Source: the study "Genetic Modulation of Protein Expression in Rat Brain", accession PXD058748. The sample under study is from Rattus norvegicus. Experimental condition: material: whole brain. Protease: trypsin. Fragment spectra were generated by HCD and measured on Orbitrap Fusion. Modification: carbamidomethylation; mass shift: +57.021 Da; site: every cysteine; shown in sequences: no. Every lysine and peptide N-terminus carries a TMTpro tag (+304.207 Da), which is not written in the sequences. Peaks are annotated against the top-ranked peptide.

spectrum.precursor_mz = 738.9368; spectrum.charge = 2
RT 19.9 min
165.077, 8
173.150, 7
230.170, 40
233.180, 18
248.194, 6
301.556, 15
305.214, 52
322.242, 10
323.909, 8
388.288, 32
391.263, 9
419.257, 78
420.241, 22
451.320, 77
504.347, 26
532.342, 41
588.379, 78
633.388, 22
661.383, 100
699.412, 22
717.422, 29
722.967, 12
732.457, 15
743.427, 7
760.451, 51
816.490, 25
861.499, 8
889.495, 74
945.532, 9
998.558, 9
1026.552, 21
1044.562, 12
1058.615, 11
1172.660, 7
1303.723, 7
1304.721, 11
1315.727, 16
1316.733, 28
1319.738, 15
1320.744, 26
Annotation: 451.320 y1 | 588.379 y2 | 717.422 y3 | 816.490 y4 | 945.532 y5 | 1058.615 y6 | 419.257 b1 | 532.342 b2 | 661.383 b3 | 760.451 b4 | 889.495 b5 | 1026.552 b6 | 699.412 y3-H2O | 743.427 b4-NH3 | 391.263 a1 | 504.347 a2 | 633.388 a3 | 732.457 a4 | 861.499 a5 | 998.558 a6 | 305.214 cleaved tag
Top hit: NLEVEHK
Confidence: high, 99%
Mods: only the fixed ones
Chemical formula: C53[13C]14H111N13[15N]4O19
Precursor mass error: -0.2 ppm
Intensity explained: 72%
Bonds covered: 6 of 6
Protein match: Coiled coil domain containing 88A (Ccdc88a, A0ABK0LW68)
Residues: 1190-1196
Protein's organism: Rattus norvegicus
Precursor neutral mass: 1475.859 Da
Order not shown by the fragments: none